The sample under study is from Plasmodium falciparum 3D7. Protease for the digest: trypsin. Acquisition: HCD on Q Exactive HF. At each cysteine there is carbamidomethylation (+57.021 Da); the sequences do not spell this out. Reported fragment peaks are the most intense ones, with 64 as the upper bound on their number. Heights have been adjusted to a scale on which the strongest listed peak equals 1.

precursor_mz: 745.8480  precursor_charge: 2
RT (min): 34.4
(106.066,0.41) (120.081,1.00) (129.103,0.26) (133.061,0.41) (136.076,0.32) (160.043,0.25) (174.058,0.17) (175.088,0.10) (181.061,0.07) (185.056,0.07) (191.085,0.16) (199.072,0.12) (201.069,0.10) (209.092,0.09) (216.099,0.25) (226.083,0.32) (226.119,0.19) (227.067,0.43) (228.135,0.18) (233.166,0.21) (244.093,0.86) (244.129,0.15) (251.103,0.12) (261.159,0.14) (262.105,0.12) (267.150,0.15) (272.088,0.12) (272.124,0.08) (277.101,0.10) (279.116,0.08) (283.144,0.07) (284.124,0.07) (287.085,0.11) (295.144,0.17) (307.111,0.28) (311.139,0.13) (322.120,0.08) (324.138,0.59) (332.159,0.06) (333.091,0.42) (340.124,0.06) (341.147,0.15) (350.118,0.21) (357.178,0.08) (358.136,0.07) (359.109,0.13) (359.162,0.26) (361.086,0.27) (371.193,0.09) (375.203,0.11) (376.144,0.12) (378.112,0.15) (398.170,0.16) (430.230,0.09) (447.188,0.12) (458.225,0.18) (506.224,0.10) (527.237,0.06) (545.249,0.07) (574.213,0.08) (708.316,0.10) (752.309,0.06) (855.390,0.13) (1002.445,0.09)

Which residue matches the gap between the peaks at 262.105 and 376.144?
A difference of 114.039 is observed; it matches asparagine (N), residue mass 114.043.

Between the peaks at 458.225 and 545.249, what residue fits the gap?
The separation is 87.024, consistent with serine (S) at residue mass 87.032.

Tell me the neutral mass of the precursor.
Applying (m/z − 1.00728) × 2 yields 1489.681 Da.

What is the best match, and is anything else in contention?
DKDVSYFFLNEN 0.99

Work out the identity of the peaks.
120.081 (immonium F); 133.061 (y1); 136.076 (immonium Y); 226.119 (b2-18); 244.093 (y2-18); 244.129 (b2); 262.105 (y2); 341.147 (b3-18); 357.178 (internal LNE); 358.136 (y3-18); 359.162 (b3); 375.203 (internal FLN); 376.144 (y3); 398.170 (internal SYF); 430.230 (a4); 458.225 (b4); 527.237 (b5-18); 545.249 (b5); 708.316 (b6); 855.390 (b7); 1002.445 (b8)